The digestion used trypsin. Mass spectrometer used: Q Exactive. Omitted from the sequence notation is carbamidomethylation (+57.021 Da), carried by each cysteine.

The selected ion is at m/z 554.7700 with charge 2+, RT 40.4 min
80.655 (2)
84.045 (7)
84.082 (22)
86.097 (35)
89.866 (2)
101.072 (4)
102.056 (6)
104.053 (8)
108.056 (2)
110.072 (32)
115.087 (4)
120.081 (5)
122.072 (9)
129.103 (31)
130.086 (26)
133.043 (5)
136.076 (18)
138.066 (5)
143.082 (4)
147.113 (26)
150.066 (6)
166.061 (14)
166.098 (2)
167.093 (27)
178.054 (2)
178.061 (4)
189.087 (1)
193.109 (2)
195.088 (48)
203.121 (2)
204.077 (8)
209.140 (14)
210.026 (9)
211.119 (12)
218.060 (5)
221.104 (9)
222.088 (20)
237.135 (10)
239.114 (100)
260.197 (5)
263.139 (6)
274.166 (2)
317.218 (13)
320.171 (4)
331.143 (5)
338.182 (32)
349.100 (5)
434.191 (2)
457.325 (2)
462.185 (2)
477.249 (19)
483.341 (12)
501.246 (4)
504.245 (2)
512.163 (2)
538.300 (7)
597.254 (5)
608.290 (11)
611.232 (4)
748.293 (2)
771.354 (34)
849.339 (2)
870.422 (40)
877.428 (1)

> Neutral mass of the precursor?
The m/z less the proton mass (1.00728), all multiplied by 2, is 1107.525 Da.

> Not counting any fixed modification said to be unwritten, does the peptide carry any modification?
No reportable modification.

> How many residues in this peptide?
It has 9 residues.

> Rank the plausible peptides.
1) THVYMCGLK - almost certain, 99%

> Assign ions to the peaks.
y1 147.113
y2 260.197
y3 317.218
y4 477.249
y5 608.290
y6 771.354
y7 870.422
y8²⁺ 504.245
b2 239.114
b3 338.182
b4 501.246
b7 849.339
y1-H2O 129.103
y1-NH3 130.086
b2-H2O 221.104
b3-H2O 320.171
a2 211.119
internal HV-CO 209.140
internal CG 218.060
internal HV 237.135
internal VY 263.139
internal CGL 331.143
internal MCG 349.100
internal MCGL 462.185
internal YMCG 512.163
imm K-NH3 84.082
imm L/I 86.097
imm M 104.053
imm H 110.072
imm C(cam) 133.043
imm Y 136.076

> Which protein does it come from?
ferredoxin--NADP(+) reductase (PETH, A0A1Q9E9G2, Symbiodinium microadriaticum), residues 229 to 237; it is shared, with other genes numbering 2.

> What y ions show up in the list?
y1, y2, y3, y4, y5, y6, y7 and y8.

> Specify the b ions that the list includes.
b2, b3, b4 and b7.

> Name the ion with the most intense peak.
Peak m/z 239.114 -> b2: the first 2 residues (TH), charge 1+.